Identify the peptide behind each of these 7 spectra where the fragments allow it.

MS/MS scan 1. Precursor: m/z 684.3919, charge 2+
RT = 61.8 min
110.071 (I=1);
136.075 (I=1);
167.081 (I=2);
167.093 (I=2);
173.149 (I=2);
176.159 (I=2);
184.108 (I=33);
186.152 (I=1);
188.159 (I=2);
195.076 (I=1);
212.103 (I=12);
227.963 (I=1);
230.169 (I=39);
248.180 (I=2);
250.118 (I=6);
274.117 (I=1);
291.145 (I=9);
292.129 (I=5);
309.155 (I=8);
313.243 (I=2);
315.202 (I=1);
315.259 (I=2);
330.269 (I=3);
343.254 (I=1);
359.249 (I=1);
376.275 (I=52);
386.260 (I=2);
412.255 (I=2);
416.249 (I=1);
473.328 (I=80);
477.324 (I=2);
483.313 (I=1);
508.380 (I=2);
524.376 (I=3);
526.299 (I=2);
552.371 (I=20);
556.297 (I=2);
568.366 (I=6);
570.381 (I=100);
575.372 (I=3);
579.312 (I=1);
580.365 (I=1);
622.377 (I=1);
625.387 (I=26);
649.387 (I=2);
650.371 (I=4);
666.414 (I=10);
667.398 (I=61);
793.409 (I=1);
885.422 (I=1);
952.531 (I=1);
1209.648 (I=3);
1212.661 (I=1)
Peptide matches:
1. (+229.16)-LGMEQGFK(+229.16) [low, 50%]
2. (+229.16)-WYVDGAAK(+229.16) [very low, 10%]
The fragments do not clearly separate these candidates.
Precursor neutral mass: 1366.769 Da
Peak labels under the best match:
230.169	whole tag
315.259	a1
343.254	b1
359.249	y1-NH3
376.275	y1
580.365	y3

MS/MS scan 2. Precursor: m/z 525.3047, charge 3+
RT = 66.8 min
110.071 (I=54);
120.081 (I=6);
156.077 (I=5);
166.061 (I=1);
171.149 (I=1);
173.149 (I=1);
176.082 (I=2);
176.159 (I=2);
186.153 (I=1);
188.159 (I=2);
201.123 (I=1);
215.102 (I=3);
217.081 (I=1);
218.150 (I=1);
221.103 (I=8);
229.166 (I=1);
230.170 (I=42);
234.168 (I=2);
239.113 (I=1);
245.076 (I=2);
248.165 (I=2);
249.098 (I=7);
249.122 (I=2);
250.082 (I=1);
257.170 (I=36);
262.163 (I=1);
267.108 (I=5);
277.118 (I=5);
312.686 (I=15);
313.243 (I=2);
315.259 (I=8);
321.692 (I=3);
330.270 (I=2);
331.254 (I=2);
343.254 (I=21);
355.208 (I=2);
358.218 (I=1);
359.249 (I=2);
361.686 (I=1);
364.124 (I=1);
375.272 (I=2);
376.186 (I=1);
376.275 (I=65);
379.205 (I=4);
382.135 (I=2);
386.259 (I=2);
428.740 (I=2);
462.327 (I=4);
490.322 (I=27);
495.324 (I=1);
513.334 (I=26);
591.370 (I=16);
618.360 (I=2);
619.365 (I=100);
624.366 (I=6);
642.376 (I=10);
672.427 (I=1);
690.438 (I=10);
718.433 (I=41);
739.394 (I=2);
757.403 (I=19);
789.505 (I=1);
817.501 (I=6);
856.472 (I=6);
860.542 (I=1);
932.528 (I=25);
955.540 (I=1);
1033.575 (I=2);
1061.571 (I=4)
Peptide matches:
1. (+229.16)-LFEVVDEHK(+229.16) [high, 99%]
Molecular formula: C67[13C]8H118N14[15N]2O20
Bond coverage: 8 of 8
Precursor neutral mass: 1572.892 Da
Peak labels:
110.071	H immonium
120.081	F immonium
215.102	int(VD)
217.081	int(DE-CO)
230.170	whole tag
239.113	int(EH-CO)
245.076	int(DE)
249.098	int(EH-H2O)
249.122	int(FE-CO)
257.170	y2^2
267.108	int(EH)
277.118	int(FE)
312.686	y3-H2O^2
315.259	a1
321.692	y3^2
343.254	b1
359.249	y1-NH3
364.124	int(DEH-H2O)
376.186	int(FEV)
376.275	y1
379.205	y4^2
382.135	int(DEH)
428.740	y5^2
462.327	a2
490.322	b2
495.324	y2-H2O
513.334	y2
591.370	a3
619.365	b3
624.366	y3-H2O
642.376	y3
690.438	a4
718.433	b4
739.394	y4-H2O
757.403	y4
789.505	a5
817.501	b5
856.472	y5
932.528	b6
955.540	y6
1033.575	a7
1061.571	b7

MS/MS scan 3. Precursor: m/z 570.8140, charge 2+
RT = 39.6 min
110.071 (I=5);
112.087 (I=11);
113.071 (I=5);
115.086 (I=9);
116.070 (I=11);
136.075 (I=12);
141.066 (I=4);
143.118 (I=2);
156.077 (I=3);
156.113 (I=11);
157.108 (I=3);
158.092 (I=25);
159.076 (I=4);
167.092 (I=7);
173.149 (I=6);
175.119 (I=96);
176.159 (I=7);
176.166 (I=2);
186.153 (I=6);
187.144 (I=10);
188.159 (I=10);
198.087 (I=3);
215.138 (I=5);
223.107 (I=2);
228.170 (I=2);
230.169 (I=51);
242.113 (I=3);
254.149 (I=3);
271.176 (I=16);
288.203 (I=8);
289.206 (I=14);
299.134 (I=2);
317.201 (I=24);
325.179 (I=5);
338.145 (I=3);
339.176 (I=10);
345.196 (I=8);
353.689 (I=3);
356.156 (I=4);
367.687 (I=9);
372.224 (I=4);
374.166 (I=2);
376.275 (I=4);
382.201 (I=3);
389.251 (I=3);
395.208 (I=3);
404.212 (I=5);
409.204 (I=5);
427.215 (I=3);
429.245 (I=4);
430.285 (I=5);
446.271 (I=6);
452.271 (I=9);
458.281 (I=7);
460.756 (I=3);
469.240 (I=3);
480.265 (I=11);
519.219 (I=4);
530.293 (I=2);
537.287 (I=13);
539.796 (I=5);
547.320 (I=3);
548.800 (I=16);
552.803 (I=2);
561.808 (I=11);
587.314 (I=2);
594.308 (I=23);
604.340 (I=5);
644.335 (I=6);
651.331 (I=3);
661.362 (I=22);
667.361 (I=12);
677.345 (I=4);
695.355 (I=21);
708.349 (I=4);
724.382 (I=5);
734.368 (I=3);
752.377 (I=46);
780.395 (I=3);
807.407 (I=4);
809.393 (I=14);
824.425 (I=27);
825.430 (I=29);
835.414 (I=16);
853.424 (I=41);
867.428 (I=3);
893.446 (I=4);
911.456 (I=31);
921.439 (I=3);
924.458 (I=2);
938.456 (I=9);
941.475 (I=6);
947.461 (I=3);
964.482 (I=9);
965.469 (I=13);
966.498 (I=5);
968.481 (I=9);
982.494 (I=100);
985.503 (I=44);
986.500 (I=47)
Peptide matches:
1. (+229.16)-SYGGTGTLR [high, 99%]
Molecular formula: C46[13C]4H82N13[15N]O16
Bond coverage: 8 of 8
Protein's organism: Drosophila melanogaster
Precursor neutral mass: 1139.613 Da
Peak labels:
112.087	R-NH3 immonium
136.075	Y immonium
141.066	int(GT-H2O)
157.108	y1-H2O
158.092	y1-NH3
159.076	int(GT)
175.119	y1
187.144	int(TL-CO)
215.138	int(TL)
230.169	whole tag
271.176	y2-NH3
288.203	y2
289.206	a1
317.201	b1
372.224	y3-NH3
389.251	y3
429.245	y4-NH3
446.271	y4
452.271	a2
480.265	b2
530.293	y5-NH3
537.287	b3
547.320	y5
561.808	p-H2O^2
587.314	y6-NH3
594.308	b4
604.340	y6
644.335	y7-NH3
661.362	y7
667.361	a5
677.345	b5-H2O
695.355	b5
724.382	a6
734.368	b6-H2O
752.377	b6
824.425	y8
825.430	a7
835.414	b7-H2O
853.424	b7

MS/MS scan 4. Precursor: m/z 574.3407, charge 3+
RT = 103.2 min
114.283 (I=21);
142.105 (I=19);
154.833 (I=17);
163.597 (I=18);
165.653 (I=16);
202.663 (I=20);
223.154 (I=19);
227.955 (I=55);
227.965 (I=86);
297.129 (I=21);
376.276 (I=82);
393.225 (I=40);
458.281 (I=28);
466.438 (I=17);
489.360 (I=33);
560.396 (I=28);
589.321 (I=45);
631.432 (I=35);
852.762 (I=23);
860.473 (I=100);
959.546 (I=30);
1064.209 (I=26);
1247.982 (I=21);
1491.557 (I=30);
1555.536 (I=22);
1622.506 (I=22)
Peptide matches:
1. (+229.16)-IDMLTGVMAALK(+229.16) [high, 99%]
Molecular formula: C71[13C]8H139N15[15N]2O20S2
Bond coverage: 8 of 11
Precursor neutral mass: 1720.000 Da
Peak labels:
376.276	y1
458.281	b2
489.360	y2
560.396	y3
589.321	b3
631.432	y4
860.473	b6
959.546	b7

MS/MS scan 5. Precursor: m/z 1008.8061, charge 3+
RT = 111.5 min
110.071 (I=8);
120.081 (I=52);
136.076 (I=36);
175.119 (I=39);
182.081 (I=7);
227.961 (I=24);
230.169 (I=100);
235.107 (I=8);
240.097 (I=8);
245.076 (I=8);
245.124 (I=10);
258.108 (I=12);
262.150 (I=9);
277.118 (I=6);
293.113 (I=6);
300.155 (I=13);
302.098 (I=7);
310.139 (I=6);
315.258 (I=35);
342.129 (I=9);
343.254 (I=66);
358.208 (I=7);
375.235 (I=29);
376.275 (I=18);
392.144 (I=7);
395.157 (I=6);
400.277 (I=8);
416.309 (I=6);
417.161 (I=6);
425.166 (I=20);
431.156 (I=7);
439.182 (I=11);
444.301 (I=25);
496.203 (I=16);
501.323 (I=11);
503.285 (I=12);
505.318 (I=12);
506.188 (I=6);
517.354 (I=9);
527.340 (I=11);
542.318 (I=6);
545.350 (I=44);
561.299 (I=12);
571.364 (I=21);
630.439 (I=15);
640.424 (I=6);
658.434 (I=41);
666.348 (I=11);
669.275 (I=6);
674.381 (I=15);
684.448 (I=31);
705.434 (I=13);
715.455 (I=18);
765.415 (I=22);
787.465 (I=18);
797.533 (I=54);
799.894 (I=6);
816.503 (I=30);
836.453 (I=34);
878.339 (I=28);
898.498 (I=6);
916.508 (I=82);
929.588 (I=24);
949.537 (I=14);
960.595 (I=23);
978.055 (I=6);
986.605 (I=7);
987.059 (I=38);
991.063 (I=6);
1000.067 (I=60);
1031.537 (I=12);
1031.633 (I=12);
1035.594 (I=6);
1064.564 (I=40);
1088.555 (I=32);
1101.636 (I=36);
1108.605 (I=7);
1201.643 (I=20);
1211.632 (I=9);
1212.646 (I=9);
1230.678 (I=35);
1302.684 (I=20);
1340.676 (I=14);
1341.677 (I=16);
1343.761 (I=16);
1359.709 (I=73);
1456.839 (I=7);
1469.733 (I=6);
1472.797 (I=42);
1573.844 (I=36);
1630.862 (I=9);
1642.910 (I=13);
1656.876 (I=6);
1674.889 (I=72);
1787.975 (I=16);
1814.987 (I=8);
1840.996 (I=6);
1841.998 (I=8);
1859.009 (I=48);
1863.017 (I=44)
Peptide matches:
1. (+229.16)-ILDILYATEDGFAPPDDAPPEDEEY [fairly high, 90%]
Molecular formula: C134[13C]4H199N26[15N]O49
Bond coverage: 8 of 24
Precursor neutral mass: 3023.396 Da
Peak labels:
120.081	F immonium
136.076	Y immonium
182.081	y1
230.169	whole tag
293.113	y2-H2O
315.258	a1
343.254	b1
571.364	b3
684.448	b4
797.533	b5
878.339	y7
960.595	b6
1031.633	b7

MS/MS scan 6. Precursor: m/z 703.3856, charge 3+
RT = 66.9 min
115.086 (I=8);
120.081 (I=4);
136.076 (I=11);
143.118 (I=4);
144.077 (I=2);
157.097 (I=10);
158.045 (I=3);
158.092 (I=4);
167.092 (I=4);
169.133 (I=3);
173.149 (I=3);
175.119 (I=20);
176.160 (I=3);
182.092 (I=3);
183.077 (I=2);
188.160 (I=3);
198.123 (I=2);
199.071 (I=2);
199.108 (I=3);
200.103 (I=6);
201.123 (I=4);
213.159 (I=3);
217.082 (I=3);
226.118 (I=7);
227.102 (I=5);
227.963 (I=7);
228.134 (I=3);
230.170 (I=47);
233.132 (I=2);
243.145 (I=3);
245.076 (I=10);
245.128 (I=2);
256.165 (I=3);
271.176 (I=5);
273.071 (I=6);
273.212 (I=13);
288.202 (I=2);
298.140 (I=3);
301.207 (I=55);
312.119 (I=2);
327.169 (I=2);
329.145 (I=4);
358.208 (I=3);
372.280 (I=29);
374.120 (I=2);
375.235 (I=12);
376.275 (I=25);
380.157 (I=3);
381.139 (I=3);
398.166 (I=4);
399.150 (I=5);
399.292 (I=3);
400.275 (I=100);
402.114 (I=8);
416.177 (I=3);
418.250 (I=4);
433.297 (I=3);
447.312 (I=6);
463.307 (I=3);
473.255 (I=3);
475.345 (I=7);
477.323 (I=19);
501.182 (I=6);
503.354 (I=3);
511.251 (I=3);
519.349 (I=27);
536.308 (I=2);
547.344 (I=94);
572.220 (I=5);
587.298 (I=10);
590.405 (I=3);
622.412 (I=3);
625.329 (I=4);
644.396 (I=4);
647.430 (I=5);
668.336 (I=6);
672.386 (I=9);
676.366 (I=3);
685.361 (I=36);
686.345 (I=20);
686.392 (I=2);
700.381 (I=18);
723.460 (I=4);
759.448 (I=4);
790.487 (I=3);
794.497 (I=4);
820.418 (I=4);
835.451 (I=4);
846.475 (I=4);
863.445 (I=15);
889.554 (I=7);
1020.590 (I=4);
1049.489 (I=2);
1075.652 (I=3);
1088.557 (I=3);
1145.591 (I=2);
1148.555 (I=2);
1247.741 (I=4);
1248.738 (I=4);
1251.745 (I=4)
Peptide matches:
1. (+229.16)-NEGGLYPQPEATFVK(+229.16) [fairly high, 90%]
Molecular formula: C91[13C]8H152N20[15N]2O28
Bond coverage: 10 of 14
Protein's organism: Drosophila melanogaster
Precursor neutral mass: 2107.135 Da
Peak labels:
120.081	F immonium
136.076	Y immonium
230.170	whole tag
376.275	y1
473.255	b2
475.345	y2
587.298	b4
622.412	y3
672.386	a5
700.381	b5
723.460	y4
794.497	y5
835.451	a6
863.445	b6
1020.590	y7
1088.557	b8

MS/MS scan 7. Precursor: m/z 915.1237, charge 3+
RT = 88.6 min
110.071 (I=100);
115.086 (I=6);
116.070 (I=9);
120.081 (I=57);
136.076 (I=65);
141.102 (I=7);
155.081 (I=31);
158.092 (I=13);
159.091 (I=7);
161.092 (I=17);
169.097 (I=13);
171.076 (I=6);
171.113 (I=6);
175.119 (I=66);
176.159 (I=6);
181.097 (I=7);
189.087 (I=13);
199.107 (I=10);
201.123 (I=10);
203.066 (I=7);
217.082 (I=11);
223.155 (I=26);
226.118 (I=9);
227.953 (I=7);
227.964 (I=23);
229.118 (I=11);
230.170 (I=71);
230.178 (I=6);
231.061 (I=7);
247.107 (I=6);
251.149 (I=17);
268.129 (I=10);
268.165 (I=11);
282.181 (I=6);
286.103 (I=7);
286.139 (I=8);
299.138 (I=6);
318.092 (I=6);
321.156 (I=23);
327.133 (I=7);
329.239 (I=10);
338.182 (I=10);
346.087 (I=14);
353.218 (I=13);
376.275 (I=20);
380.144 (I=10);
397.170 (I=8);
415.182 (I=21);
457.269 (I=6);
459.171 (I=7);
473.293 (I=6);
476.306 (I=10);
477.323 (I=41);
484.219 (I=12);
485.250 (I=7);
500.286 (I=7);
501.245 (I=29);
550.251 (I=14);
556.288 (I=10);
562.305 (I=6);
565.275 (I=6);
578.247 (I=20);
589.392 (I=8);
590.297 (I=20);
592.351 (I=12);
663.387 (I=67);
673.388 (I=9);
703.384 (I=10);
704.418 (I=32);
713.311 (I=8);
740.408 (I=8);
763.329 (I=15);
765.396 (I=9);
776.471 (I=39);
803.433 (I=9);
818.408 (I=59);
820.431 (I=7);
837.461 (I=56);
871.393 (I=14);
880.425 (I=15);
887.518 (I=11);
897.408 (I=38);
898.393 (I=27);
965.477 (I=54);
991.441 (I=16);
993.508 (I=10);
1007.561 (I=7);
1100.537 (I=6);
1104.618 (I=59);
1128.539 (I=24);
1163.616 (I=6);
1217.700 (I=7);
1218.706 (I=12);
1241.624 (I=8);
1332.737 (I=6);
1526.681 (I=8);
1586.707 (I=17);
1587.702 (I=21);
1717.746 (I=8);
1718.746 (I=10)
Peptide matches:
1. (+229.16)-SGSELDFYIDDDMIHIADTK(+229.16) [high, 99%]
Molecular formula: C115[13C]8H189N25[15N]2O41S
Bond coverage: 14 of 19
Protein's organism: Drosophila melanogaster
Precursor neutral mass: 2742.349 Da
Peak labels:
110.071	H immonium
120.081	F immonium
136.076	Y immonium
230.170	whole tag
346.087	int(DDD)
376.275	y1
457.269	y6^2
459.171	int(IDDD)
477.323	y2
562.305	a4
590.297	b4
592.351	y3
663.387	y4
703.384	b5
776.471	y5
818.408	b6
965.477	b7
1128.539	b8
1241.624	b9
1586.707	b12
1587.702	b12 13C
1717.746	b13
1718.746	b13 13C

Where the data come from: The sample was prepared from Drosophila melanogaster. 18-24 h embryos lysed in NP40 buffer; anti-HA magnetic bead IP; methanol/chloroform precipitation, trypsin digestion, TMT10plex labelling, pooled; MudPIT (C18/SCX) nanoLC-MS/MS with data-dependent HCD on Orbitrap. The sample: material: embryos; time: 18-24 h after egg laying; extract: anti-HA immunoprecipitation; mixed conditions: BRWD3-HA IP and Oregon-R control IP, 3 replicates each. Digest: trypsin. The instrument was Orbitrap Fusion, and the fragmentation method was HCD.